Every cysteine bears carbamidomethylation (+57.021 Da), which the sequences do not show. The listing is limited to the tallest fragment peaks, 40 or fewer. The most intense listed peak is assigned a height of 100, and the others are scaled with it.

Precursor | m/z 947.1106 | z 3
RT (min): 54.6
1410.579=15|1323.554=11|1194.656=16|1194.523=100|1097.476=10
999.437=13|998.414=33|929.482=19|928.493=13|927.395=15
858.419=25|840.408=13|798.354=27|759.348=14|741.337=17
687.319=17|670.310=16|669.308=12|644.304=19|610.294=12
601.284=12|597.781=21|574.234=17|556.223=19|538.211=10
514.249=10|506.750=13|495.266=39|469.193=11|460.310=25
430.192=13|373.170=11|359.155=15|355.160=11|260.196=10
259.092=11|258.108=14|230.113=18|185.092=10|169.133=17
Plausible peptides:
#1 SPTSLDSAVATQEAASEPVAEGMDGGPHK (confidence 0.90)
Calculated mass: 2838.2978 Da
Precursor mass error: +4.3 ppm
Bonds covered: 11 of 28
Protein: Lateral signaling target protein 2 homolog (ZFYVE28, Q9HCC9)
Residues: 523-551
Neutral mass: 2838.310 Da
Order not shown by the fragments: S1-P2, T3-S4, L5-D6, S7-A8, A10-E17, P18-A20, G25-K29
Labelled peaks: 185.092 (b2), 230.113 (int. AAS), 258.108 (int. AEG), 355.160 (b4-H2O), 359.155 (int. TQE), 373.170 (b4), 430.192 (int. ATQE), 495.266 (y5), 514.249 (int. PTSLD), 597.781 (y12++), 601.284 (b6), 610.294 (y6), 741.337 (y7), 759.348 (b8), 798.354 (y8), 840.408 (b9-H2O), 858.419 (b9), 927.395 (y9)

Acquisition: Derived from Homo sapiens. Conditions of this sample: clinical group: histologically normal; time: adult; material: CD8+ T cells; extract: basic reversed-phase peptide fractionation; method: basic reversed-phase fractionation, LTQ Orbitrap Elite; fraction: 21. The enzyme used for digestion was trypsin. The spectra were recorded with HCD fragmentation.